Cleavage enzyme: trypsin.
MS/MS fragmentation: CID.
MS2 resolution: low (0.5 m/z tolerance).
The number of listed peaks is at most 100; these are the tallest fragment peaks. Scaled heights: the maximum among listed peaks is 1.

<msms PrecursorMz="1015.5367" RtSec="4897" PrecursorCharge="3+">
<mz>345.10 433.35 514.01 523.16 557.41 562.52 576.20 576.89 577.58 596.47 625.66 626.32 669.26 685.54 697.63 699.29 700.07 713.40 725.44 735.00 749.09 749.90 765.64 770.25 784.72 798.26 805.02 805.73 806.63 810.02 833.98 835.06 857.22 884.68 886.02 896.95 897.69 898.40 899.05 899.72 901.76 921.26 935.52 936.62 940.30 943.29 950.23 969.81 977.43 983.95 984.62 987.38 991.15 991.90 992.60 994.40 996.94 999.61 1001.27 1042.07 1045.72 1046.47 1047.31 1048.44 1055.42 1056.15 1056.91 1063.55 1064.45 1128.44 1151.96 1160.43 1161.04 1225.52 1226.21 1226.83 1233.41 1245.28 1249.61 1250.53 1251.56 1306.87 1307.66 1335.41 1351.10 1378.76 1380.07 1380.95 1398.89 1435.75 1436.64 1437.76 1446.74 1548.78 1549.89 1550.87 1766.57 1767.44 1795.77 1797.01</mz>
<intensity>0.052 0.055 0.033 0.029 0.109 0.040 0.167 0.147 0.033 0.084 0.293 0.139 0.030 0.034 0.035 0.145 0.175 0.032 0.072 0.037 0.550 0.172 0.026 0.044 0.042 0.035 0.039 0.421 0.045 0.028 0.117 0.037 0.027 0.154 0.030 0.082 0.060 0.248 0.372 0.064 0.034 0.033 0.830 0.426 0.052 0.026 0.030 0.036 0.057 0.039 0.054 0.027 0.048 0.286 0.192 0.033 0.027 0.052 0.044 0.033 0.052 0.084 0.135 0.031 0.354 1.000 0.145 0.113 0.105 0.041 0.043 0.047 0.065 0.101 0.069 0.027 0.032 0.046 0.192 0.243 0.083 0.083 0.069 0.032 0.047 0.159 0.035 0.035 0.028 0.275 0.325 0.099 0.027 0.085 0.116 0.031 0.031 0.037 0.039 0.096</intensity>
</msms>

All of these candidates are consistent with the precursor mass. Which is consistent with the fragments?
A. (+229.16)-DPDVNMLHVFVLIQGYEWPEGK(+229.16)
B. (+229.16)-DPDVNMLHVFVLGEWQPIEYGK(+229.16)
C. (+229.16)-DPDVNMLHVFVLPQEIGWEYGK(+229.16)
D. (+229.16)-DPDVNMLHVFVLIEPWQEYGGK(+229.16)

B
The matched b and y ions number 19 for A, 31 for B, 22 for C and 18 for D.

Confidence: high, 99%
Assigned peaks:
345.10 b1
433.35 y2
557.41 b3
576.20 b8²⁺
596.47 y3
626.32 b9²⁺
699.29 b10²⁺
725.44 y4
749.09 b11²⁺
770.25 b5
805.73 b12²⁺
833.98 b13²⁺
898.40 b14²⁺ or y13²⁺
935.52 y6
936.62 y6 isotope
991.90 b15²⁺
1046.47 y7-NH3 or b16-H2O²⁺
1055.42 b16²⁺
1063.55 y7
1225.52 b19²⁺
1249.61 y8
1250.53 b9
1251.56 b9 isotope
1306.87 b20²⁺
1335.41 b21²⁺
1378.76 y9
1435.75 y10
1548.78 y11
1795.77 b14